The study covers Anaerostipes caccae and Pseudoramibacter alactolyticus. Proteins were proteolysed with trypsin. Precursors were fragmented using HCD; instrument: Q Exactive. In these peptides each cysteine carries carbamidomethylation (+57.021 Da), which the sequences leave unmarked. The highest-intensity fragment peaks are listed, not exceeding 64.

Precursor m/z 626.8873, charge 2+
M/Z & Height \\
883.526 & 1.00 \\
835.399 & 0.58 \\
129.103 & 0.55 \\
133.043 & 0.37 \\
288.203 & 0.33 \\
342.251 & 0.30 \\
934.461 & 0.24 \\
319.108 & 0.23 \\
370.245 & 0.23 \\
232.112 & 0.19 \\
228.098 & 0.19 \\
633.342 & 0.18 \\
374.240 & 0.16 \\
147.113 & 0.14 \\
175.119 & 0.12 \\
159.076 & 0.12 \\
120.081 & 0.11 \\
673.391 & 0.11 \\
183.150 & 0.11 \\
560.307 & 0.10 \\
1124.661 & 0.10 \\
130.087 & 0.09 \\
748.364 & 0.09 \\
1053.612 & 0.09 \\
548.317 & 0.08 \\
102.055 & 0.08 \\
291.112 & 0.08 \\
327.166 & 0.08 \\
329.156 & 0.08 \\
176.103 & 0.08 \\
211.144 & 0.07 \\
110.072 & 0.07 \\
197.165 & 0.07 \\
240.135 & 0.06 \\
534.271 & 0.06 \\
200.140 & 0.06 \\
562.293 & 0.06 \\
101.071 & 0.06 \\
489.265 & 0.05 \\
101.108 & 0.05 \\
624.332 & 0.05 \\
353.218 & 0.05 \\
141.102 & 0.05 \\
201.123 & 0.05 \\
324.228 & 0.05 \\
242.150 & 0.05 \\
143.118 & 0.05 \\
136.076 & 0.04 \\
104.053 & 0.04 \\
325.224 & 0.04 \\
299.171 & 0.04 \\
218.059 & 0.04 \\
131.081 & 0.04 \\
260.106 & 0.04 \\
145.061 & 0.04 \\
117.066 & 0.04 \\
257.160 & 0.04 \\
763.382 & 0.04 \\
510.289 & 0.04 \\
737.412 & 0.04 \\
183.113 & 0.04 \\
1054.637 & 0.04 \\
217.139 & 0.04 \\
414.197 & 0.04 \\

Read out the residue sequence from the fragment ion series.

Given a precursor m/z of 626.8873 and a charge of 2+, the neutral mass equals 1251.760 Da.

y ions read from the C-terminal end; the starting point is water plus a proton (19.018):
y1 147.113: +128.095 = K
y(n) 374.240: +227.127 = perhaps A + R, or L/I + N, or Q + V (order unknown)
y(n) 489.265: +115.025 = D
y(n) 560.307: +71.042 = A
y(n) 673.391: +113.084 = L/I
y(n) 883.526: +210.135 = perhaps L/I + P (order unknown)
y(n) 1053.612: +170.086 = perhaps A + V, or G + L/I (order unknown)
y(n) 1124.661: +71.049 = A
From the final y ion to the full peptide (MH+): 128.11 = K

The b series is read from the N-terminus and starts from a proton (1.007):
b2 200.140: +199.133 = perhaps A + K (order unknown)
b3 257.160: +57.020 = G
b4 370.245: +113.085 = L/I

Putting the steps together: KAGL{210.135}LAD{227.127}K. This is not a full sequence. L is written for L/I.

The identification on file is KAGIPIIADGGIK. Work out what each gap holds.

The gap of 210.135 is PI, calculated 210.137.
The gap of 227.127 is GGI, calculated 227.127.
Total: 1251.755 Da calculated, 1251.760 Da from the precursor.

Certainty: 99%
Peak assignments:
mz,ion
147.113,y1
374.240,y4
489.265,y5
560.307,y6
673.391,y7
883.526,y9
1053.612,y11
1124.661,y12
200.140,b2
257.160,b3
370.245,b4
129.103,y1-H2O
130.087,y1-NH3
183.113,b2-NH3
240.135,b3-NH3
353.218,b4-NH3
101.108,a1
342.251,a4
242.150,int(AGI)
324.228,int(IPI)
Probably co-isolated: TGCVSDVMDLR (2+), giving b2 159.076, y1 175.119, y2 288.203, b3 319.108, y4 534.271, y5 633.342, y6 748.364, y7 835.399, y8 934.461